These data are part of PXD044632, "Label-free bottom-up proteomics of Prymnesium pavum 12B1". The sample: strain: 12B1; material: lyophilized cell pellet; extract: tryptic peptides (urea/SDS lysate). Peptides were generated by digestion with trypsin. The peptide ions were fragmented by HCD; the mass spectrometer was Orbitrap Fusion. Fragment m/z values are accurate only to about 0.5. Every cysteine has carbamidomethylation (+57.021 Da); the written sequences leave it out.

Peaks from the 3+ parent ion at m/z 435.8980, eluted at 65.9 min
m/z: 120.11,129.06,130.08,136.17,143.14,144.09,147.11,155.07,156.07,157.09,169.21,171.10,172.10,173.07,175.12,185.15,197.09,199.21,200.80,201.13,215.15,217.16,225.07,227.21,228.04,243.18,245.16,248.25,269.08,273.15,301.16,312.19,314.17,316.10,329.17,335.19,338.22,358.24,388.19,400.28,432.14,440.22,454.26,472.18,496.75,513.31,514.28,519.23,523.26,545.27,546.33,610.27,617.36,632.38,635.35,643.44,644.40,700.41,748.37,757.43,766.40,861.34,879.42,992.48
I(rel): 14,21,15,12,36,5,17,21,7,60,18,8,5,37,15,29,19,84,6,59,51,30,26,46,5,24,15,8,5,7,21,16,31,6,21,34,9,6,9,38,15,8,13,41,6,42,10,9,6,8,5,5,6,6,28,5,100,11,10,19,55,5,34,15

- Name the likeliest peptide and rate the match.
  LAELLMYHSTK
Match confidence: very high, 99%

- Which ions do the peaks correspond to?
  129.06 (y1-H2O), 136.17 (imm. Y), 147.11 (y1), 157.09 (a2), 185.15 (b2), 248.25 (y2), 314.17 (b3), 335.19 (y3), 440.22 (y7²⁺), 454.26 (y4-H2O), 472.18 (y4), 496.75 (y8²⁺), 617.36 (y5-H2O), 635.35 (y5), 748.37 (y6-H2O), 766.40 (y6), 861.34 (y7-H2O), 879.42 (y7), 992.48 (y8)

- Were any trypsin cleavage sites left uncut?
  Missed sites: 0.